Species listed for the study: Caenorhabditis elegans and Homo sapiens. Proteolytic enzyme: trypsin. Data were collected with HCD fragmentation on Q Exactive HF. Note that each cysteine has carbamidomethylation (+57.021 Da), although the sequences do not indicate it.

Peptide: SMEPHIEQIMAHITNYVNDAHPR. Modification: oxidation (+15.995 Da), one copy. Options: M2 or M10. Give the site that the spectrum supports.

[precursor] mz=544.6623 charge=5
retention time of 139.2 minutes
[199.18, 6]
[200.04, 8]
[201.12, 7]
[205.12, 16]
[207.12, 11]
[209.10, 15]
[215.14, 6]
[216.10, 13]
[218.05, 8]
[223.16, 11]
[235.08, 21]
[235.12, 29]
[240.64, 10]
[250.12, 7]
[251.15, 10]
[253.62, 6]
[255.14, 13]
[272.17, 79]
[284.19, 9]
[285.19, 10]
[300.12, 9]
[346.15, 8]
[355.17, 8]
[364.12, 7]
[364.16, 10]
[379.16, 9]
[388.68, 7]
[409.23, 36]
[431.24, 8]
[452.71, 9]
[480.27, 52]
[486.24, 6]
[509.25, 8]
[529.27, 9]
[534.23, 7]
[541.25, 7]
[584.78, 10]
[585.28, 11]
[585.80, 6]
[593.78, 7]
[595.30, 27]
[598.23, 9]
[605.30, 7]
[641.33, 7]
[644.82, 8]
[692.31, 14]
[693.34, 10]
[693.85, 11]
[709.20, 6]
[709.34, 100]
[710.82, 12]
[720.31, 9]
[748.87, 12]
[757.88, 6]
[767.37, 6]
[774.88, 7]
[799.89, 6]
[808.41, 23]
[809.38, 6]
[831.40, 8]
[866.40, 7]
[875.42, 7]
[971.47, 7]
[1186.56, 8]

The residue carrying it is M2: SM[Oxidation]EPHIEQIMAHITNYVNDAHPR. b2 at 235.08, b3 at 364.12 and b5 at 598.23 can be matched with the modification on M2, but not with it on M10.

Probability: 99%
Fragment annotation: 709.34 -> y6; 272.17 -> y2; 480.27 -> y4; 409.23 -> y3; 235.12 -> PH internal; 595.30 -> y5; 808.41 -> y7; 235.08 -> b2; 205.12 -> y3(2+); 209.10 -> AH internal; 692.31 -> y6-17; 255.14 -> y2-17; 216.10 -> TN internal; 710.82 -> b12(2+); 207.12 -> PH-28 internal; 585.28 -> y10-18(2+) 13C; 223.16 -> HI-28 internal; 364.16 -> EPH internal; 240.64 -> y4(2+); 251.15 -> HI internal; 584.78 -> y10-18(2+); 300.12 -> b3-64; 379.16 -> TNY internal; 598.23 -> b5; 355.17 -> y6(2+); 1186.56 -> y10; 346.15 -> EPH-18 internal; 605.30 -> PHIEQ internal; 866.40 -> b15-17(2+); 593.78 -> y10(2+); 541.25 -> b9(2+); 971.47 -> y8; 641.33 -> y11-18(2+); 364.12 -> b3; 534.23 -> b5-64; 486.24 -> y8(2+); 215.14 -> IT internal